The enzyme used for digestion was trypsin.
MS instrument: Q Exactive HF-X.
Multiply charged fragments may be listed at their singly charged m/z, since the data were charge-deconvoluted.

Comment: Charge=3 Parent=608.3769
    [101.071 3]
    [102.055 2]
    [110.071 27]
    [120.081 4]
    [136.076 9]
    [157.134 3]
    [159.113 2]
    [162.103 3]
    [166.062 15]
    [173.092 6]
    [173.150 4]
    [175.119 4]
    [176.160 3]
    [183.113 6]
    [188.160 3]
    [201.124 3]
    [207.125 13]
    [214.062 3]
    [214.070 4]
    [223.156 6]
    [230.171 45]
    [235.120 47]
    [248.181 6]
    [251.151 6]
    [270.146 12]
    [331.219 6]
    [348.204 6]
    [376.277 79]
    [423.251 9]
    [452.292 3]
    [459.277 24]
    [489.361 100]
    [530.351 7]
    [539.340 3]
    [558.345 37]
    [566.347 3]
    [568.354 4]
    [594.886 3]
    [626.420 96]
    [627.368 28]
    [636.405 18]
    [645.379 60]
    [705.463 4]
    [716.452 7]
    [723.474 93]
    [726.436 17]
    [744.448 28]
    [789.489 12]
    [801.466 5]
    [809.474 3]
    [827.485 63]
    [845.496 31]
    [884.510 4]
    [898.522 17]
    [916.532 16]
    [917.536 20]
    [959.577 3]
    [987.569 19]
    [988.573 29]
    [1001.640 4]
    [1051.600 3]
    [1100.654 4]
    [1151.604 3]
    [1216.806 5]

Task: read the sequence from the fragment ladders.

The neutral mass calculated from the precursor m/z 608.3769 and charge 3+ is 1822.109 Da.

y series, C-terminal end first, starting from the mass of water plus a proton (19.018):
y1 376.277: +357.259 = K(+229.16)
y2 489.361: +113.084 = L/I
y3 626.420: +137.059 = H
y4 723.474: +97.054 = P
From the final y ion to the whole peptide (MH+): 1099.64 = a gap, left open

b-ion series, N-terminus onward, starting at 1.007 (a proton):
b1 331.219: +330.212 = T with the terminal +229.16
b2 459.277: +128.058 = Q
b3 558.345: +99.068 = V
b4 645.379: +87.034 = S
b5 744.448: +99.069 = V
b6 845.496: +101.048 = T
b7 916.532: +71.036 = A
b8 987.569: +71.037 = A
b9 1100.654: +113.085 = L/I

Sequence matched: (+229.16)-TQVSVTAAIPHLK(+229.16) (theoretical mass 1822.108 Da). The ladders do not distinguish L from I.

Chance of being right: 99%
Ions assigned: 101.071 imm(Q) | 110.071 imm(H) | 173.092 internal TA | 183.113 internal VT-18 | 201.124 internal VT | 207.125 internal PH-28 | 223.156 internal HL-28 | 230.171 cleaved tag | 235.120 internal PH | 251.151 internal HL | 331.219 b1 | 348.204 internal IPH | 376.277 y1 | 459.277 b2 | 489.361 y2 | 530.351 a3 | 558.345 b3 | 626.420 y3 | 627.368 b4-18 | 645.379 b4 | 705.463 y4-18 | 716.452 a5 | 723.474 y4 | 726.436 b5-18 | 744.448 b5 | 827.485 b6-18 | 845.496 b6 | 898.522 b7-18 | 916.532 b7 | 959.577 a8 | 987.569 b8 | 1100.654 b9